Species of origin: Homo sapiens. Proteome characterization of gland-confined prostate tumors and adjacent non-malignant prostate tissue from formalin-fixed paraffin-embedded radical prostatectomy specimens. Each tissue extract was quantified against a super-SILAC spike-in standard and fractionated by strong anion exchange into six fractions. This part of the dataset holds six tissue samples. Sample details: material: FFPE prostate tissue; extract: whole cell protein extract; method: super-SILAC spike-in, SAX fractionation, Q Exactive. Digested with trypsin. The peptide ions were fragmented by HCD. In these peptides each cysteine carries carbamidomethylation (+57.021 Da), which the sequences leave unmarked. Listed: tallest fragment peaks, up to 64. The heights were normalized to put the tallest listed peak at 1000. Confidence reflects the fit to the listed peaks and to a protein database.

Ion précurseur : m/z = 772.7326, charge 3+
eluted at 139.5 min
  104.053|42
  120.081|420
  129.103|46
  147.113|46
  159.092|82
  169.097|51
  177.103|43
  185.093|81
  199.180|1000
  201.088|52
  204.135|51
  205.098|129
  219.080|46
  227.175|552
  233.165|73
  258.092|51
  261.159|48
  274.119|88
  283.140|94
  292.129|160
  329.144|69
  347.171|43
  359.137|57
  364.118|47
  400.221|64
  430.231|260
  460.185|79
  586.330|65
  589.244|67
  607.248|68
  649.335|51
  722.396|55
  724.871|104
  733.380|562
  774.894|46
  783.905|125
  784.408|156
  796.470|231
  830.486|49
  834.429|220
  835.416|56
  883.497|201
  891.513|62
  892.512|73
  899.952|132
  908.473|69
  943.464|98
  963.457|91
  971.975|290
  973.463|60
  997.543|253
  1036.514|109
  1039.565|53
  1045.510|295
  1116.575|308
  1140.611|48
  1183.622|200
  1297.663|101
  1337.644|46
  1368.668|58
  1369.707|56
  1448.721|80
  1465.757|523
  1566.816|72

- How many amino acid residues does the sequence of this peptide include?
  A total of 21 residues.

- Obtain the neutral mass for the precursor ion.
  Take the m/z, subtract 1.00728, multiply what remains by 3, and you get 2315.176 Da.

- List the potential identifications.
  LLFGSMTTPANWNSPLRPGEK
Conf.: 99%

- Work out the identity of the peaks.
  [(147.113, "y1+ +K"), (430.231, "y4+ +PGE"), (586.330, "y5+ +R"), (796.470, "y7+ +PL"), (883.497, "y8+ +S"), (997.543, "y9+ +N"), (1183.622, "y10+ +W"), (1297.663, "y11+ +N"), (1465.757, "y13+ +PA"), (733.380, "y13++"), (783.905, "y14++ +T"), (834.429, "y15++ +T"), (899.952, "y16++ +M"), (943.464, "y17++ +S"), (971.975, "y18++ +G"), (1045.510, "y19++ +F"), (227.175, "b2+ +LL"), (649.335, "b6+"), (129.103, "y1-H2O+"), (1448.721, "y13-NH3+"), (724.871, "y13-NH3++"), (774.894, "y14-H2O++"), (963.457, "y18-NH3++"), (1036.514, "y19-H2O++"), (199.180, "a2+"), (169.097, "int. PA"), (177.103, "int. FG-CO"), (185.093, "int. SP"), (205.098, "int. FG"), (219.080, "int. SM"), (233.165, "int. LF-CO"), (261.159, "int. LF"), (274.119, "int. FGS-H2O"), (283.140, "int. PAN"), (292.129, "int. FGS"), (104.053, "Imm-M"), (120.081, "Imm-F"), (159.092, "Imm-W"), (784.408, "y14++ M+1")]

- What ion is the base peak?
  The annotation at m/z 199.180 is a2+, which stands for the first 2 residues (LL), charge 1+, minus CO.

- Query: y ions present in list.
  y1, y4, y5, y7, y8, y9, y10, y11, y13, y14, y15, y16, y17, y18 and y19.

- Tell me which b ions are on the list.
  b2 and b6.

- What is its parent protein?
  Platelet-activating factor acetylhydrolase (PLA2G7, Q13093), residues 123 to 143.